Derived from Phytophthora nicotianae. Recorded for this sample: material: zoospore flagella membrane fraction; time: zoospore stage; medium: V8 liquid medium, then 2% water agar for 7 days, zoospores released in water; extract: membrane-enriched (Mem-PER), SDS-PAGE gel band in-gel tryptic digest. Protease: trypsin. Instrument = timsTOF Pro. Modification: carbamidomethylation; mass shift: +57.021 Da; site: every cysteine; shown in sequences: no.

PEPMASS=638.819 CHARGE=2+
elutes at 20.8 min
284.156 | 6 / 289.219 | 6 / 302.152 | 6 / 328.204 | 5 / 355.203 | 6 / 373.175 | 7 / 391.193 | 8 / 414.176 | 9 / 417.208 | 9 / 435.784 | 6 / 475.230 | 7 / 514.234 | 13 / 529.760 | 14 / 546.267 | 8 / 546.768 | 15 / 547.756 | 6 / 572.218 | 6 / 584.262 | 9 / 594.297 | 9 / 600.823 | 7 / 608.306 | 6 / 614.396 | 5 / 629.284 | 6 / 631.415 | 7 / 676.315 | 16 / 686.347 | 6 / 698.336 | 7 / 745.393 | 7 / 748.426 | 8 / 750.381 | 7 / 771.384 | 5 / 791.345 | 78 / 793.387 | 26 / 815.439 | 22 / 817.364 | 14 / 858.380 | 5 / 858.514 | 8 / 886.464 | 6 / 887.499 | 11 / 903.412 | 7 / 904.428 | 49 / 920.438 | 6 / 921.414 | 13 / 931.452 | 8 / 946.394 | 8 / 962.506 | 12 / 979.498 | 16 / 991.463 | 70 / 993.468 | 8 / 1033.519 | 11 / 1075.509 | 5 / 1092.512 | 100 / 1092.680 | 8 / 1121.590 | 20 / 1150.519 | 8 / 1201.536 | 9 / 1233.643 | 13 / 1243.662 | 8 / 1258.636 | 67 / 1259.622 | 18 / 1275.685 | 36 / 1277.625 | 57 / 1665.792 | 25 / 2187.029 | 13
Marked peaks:
* 676.32 = y6
* 791.35 = y7
* 904.43 = y8
* 991.46 = y9
* 1092.51 = y10
* 886.46 = b9
* 373.18 = y3-18
* 594.30 = y11-18^2+
* 355.20 = b4-18
* 698.34 = b7-18
Peptide: AITSLDDAVDEK [0.99]
Modified residues: none; Bonds covered: 6 of 11; Stretches of unproven order: A1-I2, D7-V9, D10-K12